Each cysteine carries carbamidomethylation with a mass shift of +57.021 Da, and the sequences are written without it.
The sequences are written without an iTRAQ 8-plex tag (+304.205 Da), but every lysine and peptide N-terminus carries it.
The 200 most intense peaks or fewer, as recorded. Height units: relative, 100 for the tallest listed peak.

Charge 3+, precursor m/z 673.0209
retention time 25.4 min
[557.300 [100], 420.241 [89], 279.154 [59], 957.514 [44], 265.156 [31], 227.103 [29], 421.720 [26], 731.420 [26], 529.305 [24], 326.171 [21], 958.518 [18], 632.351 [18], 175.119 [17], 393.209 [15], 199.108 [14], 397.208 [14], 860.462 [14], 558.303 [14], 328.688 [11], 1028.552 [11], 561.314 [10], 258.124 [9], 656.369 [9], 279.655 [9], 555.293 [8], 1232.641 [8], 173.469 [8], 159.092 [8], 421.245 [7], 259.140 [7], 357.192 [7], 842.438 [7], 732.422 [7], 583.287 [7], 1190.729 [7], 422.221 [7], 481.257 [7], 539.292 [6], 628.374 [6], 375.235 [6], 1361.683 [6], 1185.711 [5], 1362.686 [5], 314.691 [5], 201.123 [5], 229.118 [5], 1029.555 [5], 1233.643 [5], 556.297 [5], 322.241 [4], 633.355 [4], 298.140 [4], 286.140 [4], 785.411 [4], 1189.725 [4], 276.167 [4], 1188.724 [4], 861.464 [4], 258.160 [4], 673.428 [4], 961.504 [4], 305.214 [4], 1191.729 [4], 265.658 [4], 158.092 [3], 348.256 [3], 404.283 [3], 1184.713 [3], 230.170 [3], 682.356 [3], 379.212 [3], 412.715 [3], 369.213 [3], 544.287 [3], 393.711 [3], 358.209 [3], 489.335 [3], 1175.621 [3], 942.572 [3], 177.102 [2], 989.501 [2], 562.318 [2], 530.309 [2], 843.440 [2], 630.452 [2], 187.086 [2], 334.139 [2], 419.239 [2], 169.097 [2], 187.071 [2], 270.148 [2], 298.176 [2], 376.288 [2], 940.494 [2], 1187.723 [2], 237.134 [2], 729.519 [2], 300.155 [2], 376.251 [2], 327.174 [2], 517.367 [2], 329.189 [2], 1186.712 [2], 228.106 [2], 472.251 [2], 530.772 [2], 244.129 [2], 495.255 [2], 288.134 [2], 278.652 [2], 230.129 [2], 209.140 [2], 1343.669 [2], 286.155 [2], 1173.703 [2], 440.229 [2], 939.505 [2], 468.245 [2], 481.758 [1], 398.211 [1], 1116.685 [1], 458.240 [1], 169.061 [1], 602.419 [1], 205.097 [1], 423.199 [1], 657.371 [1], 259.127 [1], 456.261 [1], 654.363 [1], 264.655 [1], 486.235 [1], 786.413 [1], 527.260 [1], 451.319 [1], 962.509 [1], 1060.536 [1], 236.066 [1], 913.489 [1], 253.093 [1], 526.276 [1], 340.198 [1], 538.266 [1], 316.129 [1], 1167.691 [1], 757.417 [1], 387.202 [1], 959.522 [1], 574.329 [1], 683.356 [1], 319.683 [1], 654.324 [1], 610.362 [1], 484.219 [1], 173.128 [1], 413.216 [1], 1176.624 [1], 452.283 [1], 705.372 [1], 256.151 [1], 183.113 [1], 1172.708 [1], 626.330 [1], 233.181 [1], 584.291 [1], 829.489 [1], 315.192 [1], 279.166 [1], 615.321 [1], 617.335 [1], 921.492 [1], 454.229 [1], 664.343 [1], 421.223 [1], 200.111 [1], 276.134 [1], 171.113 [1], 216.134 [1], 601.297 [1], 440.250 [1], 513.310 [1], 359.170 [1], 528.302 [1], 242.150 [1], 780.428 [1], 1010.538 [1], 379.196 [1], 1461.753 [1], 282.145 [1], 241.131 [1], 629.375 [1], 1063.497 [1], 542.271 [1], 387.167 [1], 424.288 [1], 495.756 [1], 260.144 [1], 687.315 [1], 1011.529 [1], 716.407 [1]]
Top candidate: DHVEGFAPEVAWVTR, very high
Mods: only the fixed ones | Chemical formula: C85[13C]7H137N24[15N]O26 | Precursor mass error: +1.8 ppm | Explained intensity: 81% | Source protein: Putative proline--tRNA ligase YHR020W (YHR020W, P38708) | Species: Saccharomyces cerevisiae | Order not fixed by the main ion series: none
Marked peaks: y1-NH3 (158.092), immonium W (159.092), int EG-H2O (169.061), int AP (169.097), int VA (171.113), int VT-CO (173.128), y1 (175.119), int GF-CO (177.102), int VT-H2O (183.113), int EG (187.071), int PE-CO (199.108), int PE-CO M+1 (200.111), int VT (201.123), int GF (205.097), int HV-CO (209.140), int PE (227.103), int PE M+1 (228.106), int VE (229.118), int AW-CO (230.129), int HV (237.134), int AW (258.124), y2-H2O (258.160), int AW M+1 (259.127), y2-NH3 (259.140), y2-NH3 M+1 (260.144), b2-H2O++ (270.148), int GFA (276.134), y2 (276.167), b2++ (279.154), b2++ M+1 (279.655), int EVA-H2O (282.145), int VEG (286.140), int WV (286.155), int APE (298.140), int EVA (300.155), tag ion (305.214), int EGF-H2O (316.129), b3-H2O++ (319.683), int PEV (326.171), int PEV M+1 (327.174), b3++ (328.688), b3++ M+1 (329.189), int EGF (334.139), int VAW (357.192), y3-NH3 (358.209), y3 (375.235), int WVT (387.202), b4++ (393.209), b4++ M+1 (393.711), int APEV (397.208), int APEV M+1 (398.211), b5-H2O++ (412.715), b5-H2O++ M+1 (413.216), b1 (420.241), b1 M+1 (421.245), b5++ (421.720), b5++ M+1 (422.221), int HVEG (423.199), int VAWV (456.261), int AWVT (458.240), int EVAW (486.235), b6++ (495.255), b6++ M+1 (495.756), a2 (529.305), a2 M+1 (530.309), b7++ (530.772), b2-H2O (539.292), y4-NH3 (544.287), b2 (557.300), b2 M+1 (558.303), y4 (561.314), y4 M+1 (562.318), int PEVAW (583.287), int PEVAW M+1 (584.291), y5-NH3 (615.321), a3 (628.374), a3 M+1 (629.375), y5 (632.351), y5 M+1 (633.355), b3 (656.369), b3 M+1 (657.371), int PEVAWV (682.356), int PEVAWV M+1 (683.356), y6 (731.420), y6 M+1 (732.422), a4 (757.417), b4 (785.411), b4 M+1 (786.413), b5 (842.438), b5 M+1 (843.440), y7 (860.462), y7 M+1 (861.464), y8-H2O (939.505), y8-NH3 (940.494), y8 (957.514), y8 M+1 (958.518), y8 M+2 (959.522), a6 (961.504), a6 M+1 (962.509), b6 (989.501), y9-H2O (1010.538), y9-H2O M+1 (1011.529), y9 (1028.552), y9 M+1 (1029.555), b7 (1060.536), y10 (1175.621), y10 M+1 (1176.624), y11 (1232.641), y11 M+1 (1233.643), y12-H2O (1343.669), y12 (1361.683), y12 M+1 (1362.686)

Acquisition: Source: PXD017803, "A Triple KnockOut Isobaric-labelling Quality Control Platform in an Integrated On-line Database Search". The sample was prepared from Saccharomyces cerevisiae. Digestion of the proteins employed trypsin. The fragmentation method was HCD.